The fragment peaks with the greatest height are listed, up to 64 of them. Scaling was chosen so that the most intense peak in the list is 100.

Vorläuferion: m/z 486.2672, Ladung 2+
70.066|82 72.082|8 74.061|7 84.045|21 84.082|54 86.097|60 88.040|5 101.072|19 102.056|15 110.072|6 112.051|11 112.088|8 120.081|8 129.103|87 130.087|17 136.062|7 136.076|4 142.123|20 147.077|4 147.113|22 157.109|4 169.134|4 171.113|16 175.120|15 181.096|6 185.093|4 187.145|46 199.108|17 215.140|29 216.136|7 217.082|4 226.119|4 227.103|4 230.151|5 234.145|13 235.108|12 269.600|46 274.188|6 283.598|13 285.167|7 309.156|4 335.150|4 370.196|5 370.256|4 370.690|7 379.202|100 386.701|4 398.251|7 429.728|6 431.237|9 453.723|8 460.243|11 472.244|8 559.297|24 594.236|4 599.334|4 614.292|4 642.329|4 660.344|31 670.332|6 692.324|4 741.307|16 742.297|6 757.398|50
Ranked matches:
1) ITPTQQQR (0.99)
Modifications: none
Formula: C40H70N14O14
Monoisotopic mass: 970.5196 Da
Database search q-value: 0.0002
Protein: Toll-interacting protein (TOLLIP, Q9H0E2)
Position in protein: 24-31
Organism: Homo sapiens
Order not fixed by the main ion series: none
Peak annotations:
* 379.20 = y6++
* 70.07 = P immonium
* 86.10 = L/I immonium
* 757.40 = y6+
* 187.15 = a2+
* 660.34 = y5+
* 215.14 = b2+
* 559.30 = y4+
* 84.05 = Q-NH3 immonium
* 101.07 = Q immonium
* 199.11 = TP internal
* 171.11 = TP-CO internal
* 175.12 = y1+
* 431.24 = y3+
* 112.09 = R-NH3 immonium
* 74.06 = T immonium
* 370.69 = y6-NH3++
* 285.17 = y2-H2O+
* 429.73 = y7++
* 181.10 = TP-H2O internal
* 370.20 = y6-H2O++
* 157.11 = y1-H2O+
* 642.33 = y5-H2O+

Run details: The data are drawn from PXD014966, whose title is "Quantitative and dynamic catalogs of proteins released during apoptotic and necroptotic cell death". The sample analysed here came from Homo sapiens. Digestion was done with trypsin. Fragmentation was done with HCD.